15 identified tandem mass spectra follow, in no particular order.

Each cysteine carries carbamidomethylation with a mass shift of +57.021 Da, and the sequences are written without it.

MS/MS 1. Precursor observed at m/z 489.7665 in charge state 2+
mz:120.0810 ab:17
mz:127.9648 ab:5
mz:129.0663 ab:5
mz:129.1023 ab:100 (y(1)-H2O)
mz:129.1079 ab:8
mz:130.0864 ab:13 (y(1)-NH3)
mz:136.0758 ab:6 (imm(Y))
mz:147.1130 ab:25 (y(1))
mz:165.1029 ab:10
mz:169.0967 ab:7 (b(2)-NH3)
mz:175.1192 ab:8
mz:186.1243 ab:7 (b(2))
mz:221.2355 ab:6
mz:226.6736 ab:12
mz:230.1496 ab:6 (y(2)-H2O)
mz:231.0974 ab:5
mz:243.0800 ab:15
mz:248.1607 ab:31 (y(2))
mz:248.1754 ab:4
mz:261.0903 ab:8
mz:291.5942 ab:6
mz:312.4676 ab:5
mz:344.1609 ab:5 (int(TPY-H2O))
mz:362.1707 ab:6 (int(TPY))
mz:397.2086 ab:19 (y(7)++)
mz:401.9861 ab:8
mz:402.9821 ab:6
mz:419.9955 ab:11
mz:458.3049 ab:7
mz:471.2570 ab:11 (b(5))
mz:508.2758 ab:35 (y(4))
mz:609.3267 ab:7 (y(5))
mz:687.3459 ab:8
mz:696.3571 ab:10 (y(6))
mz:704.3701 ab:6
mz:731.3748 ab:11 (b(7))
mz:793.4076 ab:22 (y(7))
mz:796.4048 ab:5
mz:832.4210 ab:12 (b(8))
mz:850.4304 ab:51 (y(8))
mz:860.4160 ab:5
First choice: KGPSTPYTK
Estimated confidence: 0.99
Intensity explained: 69%
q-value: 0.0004
Species: Homo sapiens

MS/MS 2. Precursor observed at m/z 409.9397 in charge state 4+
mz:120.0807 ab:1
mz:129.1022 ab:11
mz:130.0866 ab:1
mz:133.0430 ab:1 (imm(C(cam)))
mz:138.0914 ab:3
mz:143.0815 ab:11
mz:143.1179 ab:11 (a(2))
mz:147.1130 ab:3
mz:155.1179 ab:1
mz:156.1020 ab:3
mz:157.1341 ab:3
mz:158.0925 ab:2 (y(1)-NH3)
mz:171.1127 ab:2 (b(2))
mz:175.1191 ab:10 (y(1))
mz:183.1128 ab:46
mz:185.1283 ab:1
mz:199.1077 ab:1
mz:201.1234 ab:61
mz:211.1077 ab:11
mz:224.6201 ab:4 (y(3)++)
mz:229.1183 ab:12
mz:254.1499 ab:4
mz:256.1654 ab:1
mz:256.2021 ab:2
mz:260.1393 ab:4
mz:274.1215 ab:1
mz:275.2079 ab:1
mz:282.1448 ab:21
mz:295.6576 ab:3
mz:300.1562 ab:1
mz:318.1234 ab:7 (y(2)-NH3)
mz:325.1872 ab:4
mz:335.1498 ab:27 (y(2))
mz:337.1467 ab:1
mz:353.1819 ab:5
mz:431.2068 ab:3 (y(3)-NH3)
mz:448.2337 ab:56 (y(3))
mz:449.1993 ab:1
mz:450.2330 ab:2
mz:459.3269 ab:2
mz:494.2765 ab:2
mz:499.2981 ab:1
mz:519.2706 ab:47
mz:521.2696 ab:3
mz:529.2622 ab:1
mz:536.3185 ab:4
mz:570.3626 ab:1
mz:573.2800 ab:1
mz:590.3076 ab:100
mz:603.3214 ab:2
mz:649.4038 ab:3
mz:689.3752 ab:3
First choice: IGAVNCGDDRMLCR
Estimated confidence: 0.90
Intensity explained: 24%
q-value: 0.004
Species: Homo sapiens

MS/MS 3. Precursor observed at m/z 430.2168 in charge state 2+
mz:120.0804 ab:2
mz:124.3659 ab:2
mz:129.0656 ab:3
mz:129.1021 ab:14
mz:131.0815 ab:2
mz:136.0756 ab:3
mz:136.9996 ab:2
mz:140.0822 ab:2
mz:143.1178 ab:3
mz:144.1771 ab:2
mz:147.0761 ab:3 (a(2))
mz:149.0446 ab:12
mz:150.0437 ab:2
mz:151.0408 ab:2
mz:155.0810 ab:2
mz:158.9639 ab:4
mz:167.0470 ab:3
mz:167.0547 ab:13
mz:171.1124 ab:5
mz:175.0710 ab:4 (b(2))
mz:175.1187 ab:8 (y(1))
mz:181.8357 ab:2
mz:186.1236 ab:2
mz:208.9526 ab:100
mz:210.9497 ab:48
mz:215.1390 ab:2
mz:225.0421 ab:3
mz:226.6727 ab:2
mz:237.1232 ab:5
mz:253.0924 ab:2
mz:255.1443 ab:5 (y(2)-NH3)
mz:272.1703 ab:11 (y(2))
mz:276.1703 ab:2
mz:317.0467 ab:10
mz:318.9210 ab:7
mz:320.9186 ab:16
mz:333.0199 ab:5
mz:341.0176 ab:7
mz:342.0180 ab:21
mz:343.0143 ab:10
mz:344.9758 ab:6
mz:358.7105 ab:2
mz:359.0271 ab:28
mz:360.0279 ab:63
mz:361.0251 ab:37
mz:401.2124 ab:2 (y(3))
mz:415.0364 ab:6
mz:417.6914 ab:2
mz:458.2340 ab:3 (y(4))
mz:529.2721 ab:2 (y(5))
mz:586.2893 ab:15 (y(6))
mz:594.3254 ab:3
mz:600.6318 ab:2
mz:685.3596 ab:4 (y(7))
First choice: SSVGAGEPR
Estimated confidence: 0.90
Intensity explained: 11%
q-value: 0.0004
Species: Homo sapiens

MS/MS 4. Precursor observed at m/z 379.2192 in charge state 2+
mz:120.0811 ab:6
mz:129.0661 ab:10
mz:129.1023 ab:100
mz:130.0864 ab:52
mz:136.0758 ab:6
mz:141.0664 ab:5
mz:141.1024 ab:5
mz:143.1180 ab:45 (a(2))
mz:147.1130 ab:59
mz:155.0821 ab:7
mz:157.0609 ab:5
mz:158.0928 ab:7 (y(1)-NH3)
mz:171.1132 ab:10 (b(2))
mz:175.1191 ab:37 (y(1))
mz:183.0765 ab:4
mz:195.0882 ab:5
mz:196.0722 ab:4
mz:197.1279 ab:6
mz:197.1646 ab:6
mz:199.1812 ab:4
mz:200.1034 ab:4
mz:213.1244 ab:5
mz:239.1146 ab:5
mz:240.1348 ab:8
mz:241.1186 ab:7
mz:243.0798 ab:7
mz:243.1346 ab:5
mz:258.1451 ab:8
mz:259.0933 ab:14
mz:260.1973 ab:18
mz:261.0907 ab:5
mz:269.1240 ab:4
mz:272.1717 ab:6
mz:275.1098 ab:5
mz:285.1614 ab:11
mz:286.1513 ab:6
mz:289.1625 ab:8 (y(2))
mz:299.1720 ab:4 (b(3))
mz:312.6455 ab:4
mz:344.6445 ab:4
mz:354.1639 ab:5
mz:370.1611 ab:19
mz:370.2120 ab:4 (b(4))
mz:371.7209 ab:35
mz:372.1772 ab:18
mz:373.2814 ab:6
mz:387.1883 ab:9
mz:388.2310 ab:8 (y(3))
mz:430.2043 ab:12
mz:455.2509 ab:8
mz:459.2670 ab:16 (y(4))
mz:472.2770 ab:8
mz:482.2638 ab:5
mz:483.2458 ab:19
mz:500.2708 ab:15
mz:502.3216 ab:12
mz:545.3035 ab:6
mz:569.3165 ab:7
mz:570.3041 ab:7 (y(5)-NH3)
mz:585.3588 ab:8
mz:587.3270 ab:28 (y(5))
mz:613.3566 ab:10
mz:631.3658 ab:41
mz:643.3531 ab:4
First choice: AVQAVNR
Estimated confidence: 0.95
Intensity explained: 21%
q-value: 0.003
Species: Homo sapiens

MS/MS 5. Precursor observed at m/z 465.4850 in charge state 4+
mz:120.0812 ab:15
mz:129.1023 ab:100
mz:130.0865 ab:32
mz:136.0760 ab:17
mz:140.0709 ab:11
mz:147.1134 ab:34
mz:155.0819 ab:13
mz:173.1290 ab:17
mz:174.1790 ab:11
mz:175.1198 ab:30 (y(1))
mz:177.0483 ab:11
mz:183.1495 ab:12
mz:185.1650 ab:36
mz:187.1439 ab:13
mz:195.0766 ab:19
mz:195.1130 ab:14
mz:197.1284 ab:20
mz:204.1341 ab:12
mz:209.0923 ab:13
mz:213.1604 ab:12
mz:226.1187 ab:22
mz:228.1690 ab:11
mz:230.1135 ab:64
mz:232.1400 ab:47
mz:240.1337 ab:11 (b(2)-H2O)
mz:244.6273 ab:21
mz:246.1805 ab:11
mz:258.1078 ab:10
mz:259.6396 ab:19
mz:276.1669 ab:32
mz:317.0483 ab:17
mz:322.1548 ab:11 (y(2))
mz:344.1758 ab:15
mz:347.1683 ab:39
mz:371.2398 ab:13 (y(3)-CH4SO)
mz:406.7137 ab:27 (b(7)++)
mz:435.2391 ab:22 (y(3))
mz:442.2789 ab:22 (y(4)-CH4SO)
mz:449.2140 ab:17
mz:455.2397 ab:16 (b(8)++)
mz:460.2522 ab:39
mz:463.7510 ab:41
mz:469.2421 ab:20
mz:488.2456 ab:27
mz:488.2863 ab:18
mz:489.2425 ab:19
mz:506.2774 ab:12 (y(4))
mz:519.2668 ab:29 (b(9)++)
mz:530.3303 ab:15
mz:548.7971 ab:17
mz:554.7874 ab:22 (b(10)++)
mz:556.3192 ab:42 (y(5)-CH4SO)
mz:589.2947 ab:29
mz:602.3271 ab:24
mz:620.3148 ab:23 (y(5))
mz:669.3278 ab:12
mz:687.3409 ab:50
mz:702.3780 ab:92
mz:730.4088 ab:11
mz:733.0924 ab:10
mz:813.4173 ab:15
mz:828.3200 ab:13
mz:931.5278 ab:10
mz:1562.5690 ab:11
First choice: KEEKAEPPQAMNALM(+15.99)R
Estimated confidence: 0.90
Intensity explained: 19%
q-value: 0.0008
Species: Homo sapiens

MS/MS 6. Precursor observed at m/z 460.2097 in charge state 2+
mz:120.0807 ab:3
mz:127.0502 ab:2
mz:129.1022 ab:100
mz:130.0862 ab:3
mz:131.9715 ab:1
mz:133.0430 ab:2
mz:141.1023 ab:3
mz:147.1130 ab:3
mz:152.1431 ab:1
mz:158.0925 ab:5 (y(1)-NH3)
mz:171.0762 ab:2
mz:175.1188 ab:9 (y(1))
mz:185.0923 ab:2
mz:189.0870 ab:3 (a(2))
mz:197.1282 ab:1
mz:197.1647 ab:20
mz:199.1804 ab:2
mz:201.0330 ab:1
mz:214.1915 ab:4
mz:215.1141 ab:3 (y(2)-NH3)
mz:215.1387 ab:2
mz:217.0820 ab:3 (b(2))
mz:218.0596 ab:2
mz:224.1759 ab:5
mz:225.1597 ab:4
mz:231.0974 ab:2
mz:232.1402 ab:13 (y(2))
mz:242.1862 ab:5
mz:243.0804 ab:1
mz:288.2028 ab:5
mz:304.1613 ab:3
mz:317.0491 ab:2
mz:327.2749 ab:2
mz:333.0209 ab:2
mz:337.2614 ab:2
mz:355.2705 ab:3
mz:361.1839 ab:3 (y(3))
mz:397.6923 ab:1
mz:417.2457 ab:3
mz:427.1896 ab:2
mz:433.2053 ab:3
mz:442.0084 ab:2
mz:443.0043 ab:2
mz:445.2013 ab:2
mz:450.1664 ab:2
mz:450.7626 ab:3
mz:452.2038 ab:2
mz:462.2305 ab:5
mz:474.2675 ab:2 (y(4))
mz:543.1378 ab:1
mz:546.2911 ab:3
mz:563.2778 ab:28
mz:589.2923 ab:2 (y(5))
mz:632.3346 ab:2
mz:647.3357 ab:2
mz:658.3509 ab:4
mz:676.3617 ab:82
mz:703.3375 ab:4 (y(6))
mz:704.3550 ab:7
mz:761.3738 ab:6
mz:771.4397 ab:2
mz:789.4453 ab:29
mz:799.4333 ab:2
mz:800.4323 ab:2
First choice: SENDLEGR
Estimated confidence: 0.90
Intensity explained: 11%
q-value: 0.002
Species: Homo sapiens

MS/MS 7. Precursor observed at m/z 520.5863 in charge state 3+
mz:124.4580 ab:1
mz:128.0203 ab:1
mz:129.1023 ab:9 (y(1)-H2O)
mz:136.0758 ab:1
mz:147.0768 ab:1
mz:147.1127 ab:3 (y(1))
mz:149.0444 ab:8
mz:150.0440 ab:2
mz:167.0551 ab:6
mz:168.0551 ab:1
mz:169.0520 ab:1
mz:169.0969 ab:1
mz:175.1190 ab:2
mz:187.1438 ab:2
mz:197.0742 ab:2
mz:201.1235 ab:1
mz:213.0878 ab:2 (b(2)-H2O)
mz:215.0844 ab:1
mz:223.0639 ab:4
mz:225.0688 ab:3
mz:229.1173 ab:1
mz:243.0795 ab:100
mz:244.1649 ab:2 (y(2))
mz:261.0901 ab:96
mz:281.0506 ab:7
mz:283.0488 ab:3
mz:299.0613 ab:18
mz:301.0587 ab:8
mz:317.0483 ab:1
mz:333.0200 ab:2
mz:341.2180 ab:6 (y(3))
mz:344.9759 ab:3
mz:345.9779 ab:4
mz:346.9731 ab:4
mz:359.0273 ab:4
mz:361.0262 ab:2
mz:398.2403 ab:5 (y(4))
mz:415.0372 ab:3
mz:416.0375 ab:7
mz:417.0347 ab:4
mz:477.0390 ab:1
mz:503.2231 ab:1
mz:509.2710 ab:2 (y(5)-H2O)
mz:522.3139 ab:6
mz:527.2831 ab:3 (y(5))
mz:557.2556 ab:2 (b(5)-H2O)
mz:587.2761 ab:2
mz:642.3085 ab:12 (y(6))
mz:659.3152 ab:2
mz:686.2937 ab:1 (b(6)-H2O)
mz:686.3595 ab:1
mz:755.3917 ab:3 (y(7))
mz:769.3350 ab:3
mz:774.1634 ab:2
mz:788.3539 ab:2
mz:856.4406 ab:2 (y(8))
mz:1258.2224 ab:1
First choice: ETKSEETLDEGPPK
Estimated confidence: 0.90
Intensity explained: 13%
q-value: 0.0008
Species: Homo sapiens

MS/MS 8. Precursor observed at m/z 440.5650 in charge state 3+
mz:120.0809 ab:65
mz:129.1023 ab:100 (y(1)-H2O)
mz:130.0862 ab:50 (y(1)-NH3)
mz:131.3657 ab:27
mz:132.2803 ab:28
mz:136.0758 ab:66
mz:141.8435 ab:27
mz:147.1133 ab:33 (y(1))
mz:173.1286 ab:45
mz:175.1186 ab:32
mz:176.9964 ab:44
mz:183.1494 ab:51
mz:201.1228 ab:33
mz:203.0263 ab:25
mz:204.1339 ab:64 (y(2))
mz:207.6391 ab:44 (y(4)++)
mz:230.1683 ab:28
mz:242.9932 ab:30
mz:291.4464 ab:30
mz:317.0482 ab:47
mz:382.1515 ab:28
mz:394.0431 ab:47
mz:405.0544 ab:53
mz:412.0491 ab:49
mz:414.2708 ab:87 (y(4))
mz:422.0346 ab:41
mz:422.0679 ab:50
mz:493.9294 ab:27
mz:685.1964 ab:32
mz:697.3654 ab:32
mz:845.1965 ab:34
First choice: KLCSSCGLPLGK
Estimated confidence: 0.90
Intensity explained: 28%
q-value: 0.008
Species: Homo sapiens

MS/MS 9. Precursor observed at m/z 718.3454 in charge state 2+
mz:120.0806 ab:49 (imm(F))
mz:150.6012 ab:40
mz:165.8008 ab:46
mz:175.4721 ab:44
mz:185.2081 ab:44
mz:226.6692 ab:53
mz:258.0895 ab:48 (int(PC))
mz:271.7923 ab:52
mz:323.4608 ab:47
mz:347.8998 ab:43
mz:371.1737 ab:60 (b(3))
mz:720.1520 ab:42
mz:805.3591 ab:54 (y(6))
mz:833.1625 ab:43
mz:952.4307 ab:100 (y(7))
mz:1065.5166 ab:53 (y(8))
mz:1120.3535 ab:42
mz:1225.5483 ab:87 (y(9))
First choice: LPCIFICENNR
Estimated confidence: 0.90
Intensity explained: 48%
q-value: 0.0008
Species: Homo sapiens

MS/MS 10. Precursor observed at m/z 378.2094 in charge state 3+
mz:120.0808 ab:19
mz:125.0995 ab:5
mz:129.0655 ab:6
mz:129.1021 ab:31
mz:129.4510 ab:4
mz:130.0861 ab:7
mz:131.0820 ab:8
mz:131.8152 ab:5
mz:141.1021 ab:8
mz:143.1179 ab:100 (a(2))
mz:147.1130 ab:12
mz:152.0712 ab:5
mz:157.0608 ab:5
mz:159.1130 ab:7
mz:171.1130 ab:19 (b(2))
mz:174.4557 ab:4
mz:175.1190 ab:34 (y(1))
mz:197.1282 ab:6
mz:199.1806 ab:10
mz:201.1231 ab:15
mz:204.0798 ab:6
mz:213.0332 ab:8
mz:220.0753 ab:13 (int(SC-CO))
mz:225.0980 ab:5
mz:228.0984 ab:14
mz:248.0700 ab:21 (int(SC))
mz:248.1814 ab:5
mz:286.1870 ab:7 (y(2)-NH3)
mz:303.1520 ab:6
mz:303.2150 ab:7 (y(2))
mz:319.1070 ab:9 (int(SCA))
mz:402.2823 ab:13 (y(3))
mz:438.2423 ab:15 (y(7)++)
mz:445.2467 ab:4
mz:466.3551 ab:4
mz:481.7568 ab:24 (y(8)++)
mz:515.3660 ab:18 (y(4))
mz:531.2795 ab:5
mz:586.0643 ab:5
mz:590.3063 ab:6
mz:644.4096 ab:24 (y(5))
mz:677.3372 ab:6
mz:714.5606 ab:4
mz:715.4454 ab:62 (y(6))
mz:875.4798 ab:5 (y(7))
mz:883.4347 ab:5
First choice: AVSCAEIVKR
Estimated confidence: 0.99
Intensity explained: 61%
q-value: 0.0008
Species: Homo sapiens

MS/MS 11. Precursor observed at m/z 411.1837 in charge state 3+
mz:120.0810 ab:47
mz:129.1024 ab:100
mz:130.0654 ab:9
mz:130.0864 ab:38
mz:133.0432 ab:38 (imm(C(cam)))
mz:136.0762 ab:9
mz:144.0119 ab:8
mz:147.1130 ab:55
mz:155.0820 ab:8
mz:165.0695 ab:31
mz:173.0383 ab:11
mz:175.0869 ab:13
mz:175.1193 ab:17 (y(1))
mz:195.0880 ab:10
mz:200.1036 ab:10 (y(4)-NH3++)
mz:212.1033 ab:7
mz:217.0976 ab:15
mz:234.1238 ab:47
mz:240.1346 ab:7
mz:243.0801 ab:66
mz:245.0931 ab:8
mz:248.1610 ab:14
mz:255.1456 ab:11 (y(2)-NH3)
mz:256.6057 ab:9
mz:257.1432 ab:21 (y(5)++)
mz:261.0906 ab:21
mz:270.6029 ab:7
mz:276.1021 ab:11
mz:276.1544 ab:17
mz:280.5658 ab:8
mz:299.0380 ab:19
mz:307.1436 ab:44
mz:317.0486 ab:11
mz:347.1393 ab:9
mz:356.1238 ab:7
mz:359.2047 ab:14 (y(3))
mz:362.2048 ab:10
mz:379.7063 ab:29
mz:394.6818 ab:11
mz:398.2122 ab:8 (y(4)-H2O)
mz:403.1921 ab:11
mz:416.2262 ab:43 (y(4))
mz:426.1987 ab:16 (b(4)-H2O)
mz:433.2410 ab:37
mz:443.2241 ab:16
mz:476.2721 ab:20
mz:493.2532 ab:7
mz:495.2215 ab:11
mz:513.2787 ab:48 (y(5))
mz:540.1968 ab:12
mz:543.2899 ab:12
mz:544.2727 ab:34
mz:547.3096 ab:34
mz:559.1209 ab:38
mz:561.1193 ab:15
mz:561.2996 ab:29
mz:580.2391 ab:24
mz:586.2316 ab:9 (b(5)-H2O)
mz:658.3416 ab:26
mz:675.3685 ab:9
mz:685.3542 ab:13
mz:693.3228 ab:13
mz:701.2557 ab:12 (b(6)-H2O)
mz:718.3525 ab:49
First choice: EAKDCDPGSPR
Estimated confidence: 0.90
Intensity explained: 18%
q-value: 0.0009
Species: Homo sapiens

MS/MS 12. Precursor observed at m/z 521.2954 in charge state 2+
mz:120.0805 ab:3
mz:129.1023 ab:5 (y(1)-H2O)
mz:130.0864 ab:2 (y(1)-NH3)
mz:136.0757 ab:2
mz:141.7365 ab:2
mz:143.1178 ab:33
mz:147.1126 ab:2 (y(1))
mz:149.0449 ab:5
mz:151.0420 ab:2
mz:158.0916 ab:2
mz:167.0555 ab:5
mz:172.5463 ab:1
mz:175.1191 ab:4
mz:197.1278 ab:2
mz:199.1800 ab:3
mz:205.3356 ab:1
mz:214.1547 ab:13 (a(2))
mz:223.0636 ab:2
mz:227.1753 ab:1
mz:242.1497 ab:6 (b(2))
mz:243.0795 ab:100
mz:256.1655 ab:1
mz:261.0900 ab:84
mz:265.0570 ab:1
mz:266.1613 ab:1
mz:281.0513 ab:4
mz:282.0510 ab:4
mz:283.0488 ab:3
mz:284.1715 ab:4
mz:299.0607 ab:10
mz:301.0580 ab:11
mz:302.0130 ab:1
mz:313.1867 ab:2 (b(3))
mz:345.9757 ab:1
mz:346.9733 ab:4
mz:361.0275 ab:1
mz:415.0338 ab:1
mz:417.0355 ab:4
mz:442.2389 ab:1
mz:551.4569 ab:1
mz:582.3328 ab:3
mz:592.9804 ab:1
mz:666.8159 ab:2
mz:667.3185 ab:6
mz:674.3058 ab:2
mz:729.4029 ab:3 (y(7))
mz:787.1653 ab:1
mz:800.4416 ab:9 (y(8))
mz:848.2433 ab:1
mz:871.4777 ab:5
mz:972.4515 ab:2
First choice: QIAGKGGPWK
Estimated confidence: 0.90
Intensity explained: 12%
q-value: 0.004
Species: Homo sapiens

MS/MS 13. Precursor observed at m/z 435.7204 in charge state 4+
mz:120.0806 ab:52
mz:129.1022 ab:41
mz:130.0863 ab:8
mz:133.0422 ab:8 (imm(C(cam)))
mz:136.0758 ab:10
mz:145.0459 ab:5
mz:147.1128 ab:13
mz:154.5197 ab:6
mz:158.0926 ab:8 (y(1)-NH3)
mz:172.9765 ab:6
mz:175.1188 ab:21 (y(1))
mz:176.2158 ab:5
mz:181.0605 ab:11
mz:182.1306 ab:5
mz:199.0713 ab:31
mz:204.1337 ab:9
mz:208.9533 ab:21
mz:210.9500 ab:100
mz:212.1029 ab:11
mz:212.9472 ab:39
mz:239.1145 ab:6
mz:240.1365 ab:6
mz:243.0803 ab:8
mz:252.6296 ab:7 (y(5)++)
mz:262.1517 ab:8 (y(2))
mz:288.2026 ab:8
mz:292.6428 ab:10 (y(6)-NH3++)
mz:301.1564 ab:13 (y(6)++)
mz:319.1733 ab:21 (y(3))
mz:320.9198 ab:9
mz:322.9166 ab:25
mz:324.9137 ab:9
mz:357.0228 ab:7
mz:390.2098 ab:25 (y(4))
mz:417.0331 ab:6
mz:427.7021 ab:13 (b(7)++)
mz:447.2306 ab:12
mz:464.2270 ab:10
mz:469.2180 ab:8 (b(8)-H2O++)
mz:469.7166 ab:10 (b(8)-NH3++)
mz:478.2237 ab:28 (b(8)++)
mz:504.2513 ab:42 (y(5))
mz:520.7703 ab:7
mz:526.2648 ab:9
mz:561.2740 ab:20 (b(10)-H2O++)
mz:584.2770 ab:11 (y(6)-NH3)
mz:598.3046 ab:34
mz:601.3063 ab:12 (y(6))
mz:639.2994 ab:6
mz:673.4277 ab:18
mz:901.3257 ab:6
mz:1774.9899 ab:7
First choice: KSNIHCNTIAPNAGSR
Estimated confidence: 0.99
Intensity explained: 32%
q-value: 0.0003
Species: Homo sapiens

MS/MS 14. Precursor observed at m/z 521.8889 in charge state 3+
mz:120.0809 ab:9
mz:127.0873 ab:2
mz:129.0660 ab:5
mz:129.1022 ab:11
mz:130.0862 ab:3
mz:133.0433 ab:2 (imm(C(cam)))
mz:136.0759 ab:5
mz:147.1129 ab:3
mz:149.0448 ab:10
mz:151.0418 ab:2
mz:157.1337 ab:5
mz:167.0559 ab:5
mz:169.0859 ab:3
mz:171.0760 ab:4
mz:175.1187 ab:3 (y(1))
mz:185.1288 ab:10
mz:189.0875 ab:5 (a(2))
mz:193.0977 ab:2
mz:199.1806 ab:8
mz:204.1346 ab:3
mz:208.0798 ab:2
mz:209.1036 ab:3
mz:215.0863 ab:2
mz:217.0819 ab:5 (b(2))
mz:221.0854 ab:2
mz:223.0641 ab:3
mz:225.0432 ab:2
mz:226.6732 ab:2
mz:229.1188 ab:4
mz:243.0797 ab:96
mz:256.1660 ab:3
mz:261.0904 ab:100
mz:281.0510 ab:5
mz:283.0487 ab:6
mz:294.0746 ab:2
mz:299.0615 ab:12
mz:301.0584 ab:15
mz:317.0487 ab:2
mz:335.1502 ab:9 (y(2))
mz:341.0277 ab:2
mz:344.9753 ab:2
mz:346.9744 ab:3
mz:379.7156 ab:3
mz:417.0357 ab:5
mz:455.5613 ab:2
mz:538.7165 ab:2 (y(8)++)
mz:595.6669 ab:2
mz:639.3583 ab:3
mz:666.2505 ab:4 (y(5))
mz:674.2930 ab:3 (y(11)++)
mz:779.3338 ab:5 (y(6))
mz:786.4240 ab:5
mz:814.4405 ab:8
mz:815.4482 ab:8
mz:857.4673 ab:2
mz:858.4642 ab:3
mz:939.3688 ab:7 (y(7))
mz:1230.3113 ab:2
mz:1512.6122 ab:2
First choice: TDSLAHCISEDCR
Estimated confidence: 0.90
Intensity explained: 10%
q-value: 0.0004
Species: Homo sapiens

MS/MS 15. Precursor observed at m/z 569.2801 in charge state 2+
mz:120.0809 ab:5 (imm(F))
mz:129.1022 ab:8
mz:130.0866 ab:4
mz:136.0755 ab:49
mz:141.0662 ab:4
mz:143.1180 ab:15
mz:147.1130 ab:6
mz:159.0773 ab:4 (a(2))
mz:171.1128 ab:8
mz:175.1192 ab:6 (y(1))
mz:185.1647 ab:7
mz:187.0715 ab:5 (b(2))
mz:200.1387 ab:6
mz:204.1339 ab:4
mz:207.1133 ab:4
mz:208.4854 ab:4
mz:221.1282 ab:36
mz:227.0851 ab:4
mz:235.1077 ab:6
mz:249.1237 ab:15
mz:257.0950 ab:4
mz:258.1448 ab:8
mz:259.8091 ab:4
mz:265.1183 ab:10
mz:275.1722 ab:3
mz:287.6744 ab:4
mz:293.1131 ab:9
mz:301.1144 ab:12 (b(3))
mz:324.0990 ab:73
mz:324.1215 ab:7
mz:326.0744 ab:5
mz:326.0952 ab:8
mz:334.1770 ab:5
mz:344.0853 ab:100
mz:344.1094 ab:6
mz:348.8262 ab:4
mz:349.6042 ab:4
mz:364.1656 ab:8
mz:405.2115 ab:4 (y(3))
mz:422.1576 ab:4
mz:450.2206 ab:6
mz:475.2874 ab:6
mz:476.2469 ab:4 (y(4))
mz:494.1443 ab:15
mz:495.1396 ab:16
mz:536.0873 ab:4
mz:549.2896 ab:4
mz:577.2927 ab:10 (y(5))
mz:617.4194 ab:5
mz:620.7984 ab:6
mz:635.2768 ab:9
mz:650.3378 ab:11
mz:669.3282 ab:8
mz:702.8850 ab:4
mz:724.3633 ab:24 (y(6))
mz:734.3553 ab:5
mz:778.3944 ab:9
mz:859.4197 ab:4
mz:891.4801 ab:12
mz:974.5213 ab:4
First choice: ADNIFTATER
Estimated confidence: 0.90
Intensity explained: 12%
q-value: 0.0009
Species: Homo sapiens

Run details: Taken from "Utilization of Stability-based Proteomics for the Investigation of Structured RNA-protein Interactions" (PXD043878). The sample derives from Homo sapiens. Recorded for this sample: strain: LNCaP; material: nuclear lysate. The sample was digested using trypsin. The mass spectrometer used was Orbitrap Exploris 480, with HCD as the fragmentation method.